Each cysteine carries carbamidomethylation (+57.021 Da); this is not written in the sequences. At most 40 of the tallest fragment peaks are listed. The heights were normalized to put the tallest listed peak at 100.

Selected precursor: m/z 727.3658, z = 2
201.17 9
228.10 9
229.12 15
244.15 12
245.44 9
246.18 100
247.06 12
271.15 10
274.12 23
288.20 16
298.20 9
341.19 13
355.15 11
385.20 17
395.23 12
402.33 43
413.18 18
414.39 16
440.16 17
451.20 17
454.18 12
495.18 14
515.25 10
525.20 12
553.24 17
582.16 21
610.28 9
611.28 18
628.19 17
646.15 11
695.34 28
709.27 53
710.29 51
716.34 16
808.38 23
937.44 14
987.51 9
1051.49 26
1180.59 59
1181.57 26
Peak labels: 246.18 -> a2; 271.15 -> y2-NH3; 274.12 -> b2; 288.20 -> y2; 385.20 -> b3-H2O; 451.20 -> y3; 582.16 -> y4; 628.19 -> b5-H2O; 646.15 -> b5; 695.34 -> y5; 808.38 -> y6; 937.44 -> y7; 1051.49 -> y8; 1180.59 -> y9; 1181.57 -> y9 13C
Top hit: CIENEILMYLR [99%]
Modifications: only the fixed ones; Molecular formula: C63H104N16O19S2; Calculated mass: 1452.7105 Da; Backbone bonds with an ion: 8 of 10; Neutral mass: 1452.717 Da

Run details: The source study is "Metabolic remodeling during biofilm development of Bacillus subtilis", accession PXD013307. The sample analysed here came from Bacillus subtilis subsp. subtilis NCIB 3610 = ATCC 6051 = DSM 10. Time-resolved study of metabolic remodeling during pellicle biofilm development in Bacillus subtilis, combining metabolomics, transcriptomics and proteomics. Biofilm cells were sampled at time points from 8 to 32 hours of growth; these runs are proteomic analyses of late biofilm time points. Sample conditions: strain: NCIB 3610; material: pellicle biofilm cells; time: 28 h. Digestion of the proteins employed trypsin. Precursor fragmentation: HCD. MS2 resolution: low (0.5 m/z tolerance).